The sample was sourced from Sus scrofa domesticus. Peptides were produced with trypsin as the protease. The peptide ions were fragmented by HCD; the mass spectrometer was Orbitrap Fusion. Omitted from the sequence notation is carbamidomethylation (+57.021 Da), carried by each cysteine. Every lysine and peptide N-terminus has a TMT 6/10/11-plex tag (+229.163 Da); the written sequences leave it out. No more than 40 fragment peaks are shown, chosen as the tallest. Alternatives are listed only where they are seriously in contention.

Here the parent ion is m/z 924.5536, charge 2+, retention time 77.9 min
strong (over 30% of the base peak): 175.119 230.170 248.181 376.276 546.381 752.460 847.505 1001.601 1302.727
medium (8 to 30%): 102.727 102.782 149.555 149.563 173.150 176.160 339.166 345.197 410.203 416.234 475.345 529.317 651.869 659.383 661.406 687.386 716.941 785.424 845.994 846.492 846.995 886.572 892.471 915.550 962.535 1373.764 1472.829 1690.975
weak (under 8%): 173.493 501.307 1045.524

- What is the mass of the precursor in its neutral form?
  Applying (m/z − 1.00728) × 2 yields 1847.093 Da.

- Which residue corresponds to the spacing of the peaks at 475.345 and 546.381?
  Spacing 71.036 -> alanine (A), residue mass 71.037.

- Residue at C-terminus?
  K, that is, lysine.

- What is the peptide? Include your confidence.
  DALKDSVDAVK, near certain

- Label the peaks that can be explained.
  230.170 (intact tag) | 345.197 (b_1) | 376.276 (y_1) | 416.234 (b_2) | 475.345 (y_2) | 501.307 (b_5^2+) | 529.317 (b_3) | 546.381 (y_3) | 651.869 (b_8^2+) | 661.406 (y_4) | 687.386 (b_9^2+) | 716.941 (y_9^2+) | 752.460 (y_10^2+) | 847.505 (y_6) | 886.572 (b_4) | 915.550 (prec-H2O^2+) | 962.535 (y_7) | 1001.601 (b_5) | 1302.727 (b_8) | 1373.764 (b_9) | 1472.829 (b_10)

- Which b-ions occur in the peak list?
  b1, b2, b3, b4, b5, b8, b9 and b10.